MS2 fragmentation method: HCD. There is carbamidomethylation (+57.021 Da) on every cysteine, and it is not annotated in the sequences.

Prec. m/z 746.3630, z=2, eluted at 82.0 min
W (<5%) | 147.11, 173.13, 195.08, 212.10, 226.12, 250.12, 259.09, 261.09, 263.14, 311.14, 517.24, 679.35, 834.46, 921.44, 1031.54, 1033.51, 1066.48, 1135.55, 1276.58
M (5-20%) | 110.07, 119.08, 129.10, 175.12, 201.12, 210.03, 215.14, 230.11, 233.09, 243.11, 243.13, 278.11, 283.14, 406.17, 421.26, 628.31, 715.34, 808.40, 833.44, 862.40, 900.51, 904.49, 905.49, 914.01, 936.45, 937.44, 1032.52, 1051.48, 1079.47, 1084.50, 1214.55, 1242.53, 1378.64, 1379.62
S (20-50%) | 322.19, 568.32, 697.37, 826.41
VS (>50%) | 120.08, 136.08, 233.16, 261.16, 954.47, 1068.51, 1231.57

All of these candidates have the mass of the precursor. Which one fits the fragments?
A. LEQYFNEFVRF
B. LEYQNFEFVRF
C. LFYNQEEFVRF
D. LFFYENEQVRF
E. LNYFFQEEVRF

Selected: C, LFYNQEEFVRF.

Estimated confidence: confident
Fragment assignments:
mz,ion
322.19,y2+
421.26,y3+
568.32,y4+
697.37,y5+
826.41,y6+
954.47,y7+
1068.51,y8+
1231.57,y9+
1378.64,y10+
261.16,b2+
808.40,y6-H2O+
936.45,y7-H2O+
937.44,y7-NH3+
1051.48,y8-NH3+
1214.55,y9-NH3+
233.16,a2+
243.11,int. NQ
250.12,int. YN-CO
259.09,int. EE
278.11,int. YN
283.14,int. FY-CO
311.14,int. FY
406.17,int. YNQ
120.08,F immonium
136.08,Y immonium